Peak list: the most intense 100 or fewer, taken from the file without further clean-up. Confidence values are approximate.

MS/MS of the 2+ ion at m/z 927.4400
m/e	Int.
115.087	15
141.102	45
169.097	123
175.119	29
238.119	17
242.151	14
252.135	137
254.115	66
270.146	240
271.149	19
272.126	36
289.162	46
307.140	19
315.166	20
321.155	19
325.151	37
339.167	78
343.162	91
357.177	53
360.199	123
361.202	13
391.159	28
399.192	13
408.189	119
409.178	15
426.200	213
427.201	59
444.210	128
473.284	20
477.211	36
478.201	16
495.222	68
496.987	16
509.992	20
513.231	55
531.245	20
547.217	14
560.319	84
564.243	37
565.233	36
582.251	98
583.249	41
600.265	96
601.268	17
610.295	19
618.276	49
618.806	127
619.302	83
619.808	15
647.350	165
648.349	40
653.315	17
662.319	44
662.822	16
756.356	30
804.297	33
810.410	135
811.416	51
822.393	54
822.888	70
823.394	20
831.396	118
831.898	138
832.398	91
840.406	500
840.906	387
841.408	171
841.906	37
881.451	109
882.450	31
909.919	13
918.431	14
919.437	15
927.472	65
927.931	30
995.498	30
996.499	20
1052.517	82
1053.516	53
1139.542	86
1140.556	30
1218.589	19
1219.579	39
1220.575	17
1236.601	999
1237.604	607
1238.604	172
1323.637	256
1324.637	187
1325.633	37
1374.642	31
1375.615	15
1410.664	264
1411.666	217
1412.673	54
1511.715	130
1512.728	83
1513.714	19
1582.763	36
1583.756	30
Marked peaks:
y1 +R	175.12
y2 +N	289.16
y3 +A	360.20
y4 +L	473.28
y5 +S	560.32
y6 +S	647.35
y7 +Y	810.41
y8 +A	881.45
y9 +N	995.50
y10 +G	1052.52
y11 +S	1139.54
y12 +P	1236.60
y12++	618.81
y13 +S	1323.64
y13++	662.32
y14 +S	1410.66
y15 +T	1511.72
y15++	756.36
y16 +A	1582.76
y17++ +P	840.41
b3 +SSP	272.13
b4 +A	343.16
b5 +T	444.21
b6 +S	531.25
b7 +S	618.28
y12-H2O	1218.59
y12-NH3	1219.58
y12-NH3++	610.30
y13-H2O++	653.32
y17-H2O++	831.40
y17-NH3++	831.90
b3-H2O	254.12
b4-H2O	325.15
b5-H2O	426.20
b6-H2O	513.23
b7-H2O	600.27
a4	315.17
precursor-H2O++	918.43
internal-PA-CO	141.10
internal-PA	169.10
internal-PAT-H2O	252.14
internal-PAT	270.15
internal-SPAT	357.18
internal-PAT iso1	271.15
y3 iso1	361.20
b5-H2O iso1	427.20
b7-H2O iso1	601.27
y12++ iso1	619.30
y12++ iso2	619.81
y6 iso1	648.35
y13++ iso1	662.82
y7 iso1	811.42
y17-NH3++ iso1	832.40
y17++ iso1	840.91
y17++ iso2	841.41
y17++ iso3	841.91
y8 iso1	882.45
y9 iso1	996.50
y10 iso1	1053.52
y11 iso1	1140.56
y12-NH3 iso1	1220.58
y12 iso1	1237.60
y12 iso2	1238.60
y13 iso1	1324.64
y13 iso2	1325.63
y14 iso1	1411.67
y14 iso2	1412.67
y15 iso1	1512.73
y16 iso1	1583.76
Leading candidate: SSPATSSPSGNAYSSLANR [99%]
Molecular formula: C75H120N24O31
Precursor error: +5.6 ppm
Bond coverage: 17 of 18
From protein: Aryl hydrocarbon receptor nuclear translocator 2 (ARNT2, Q9HBZ2)
Protein positions: 617-635
Observed mass: 1852.865 Da
Residues whose order the peaks leave open: none

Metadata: The analysed material came from Homo sapiens. Fragmentation technique: HCD.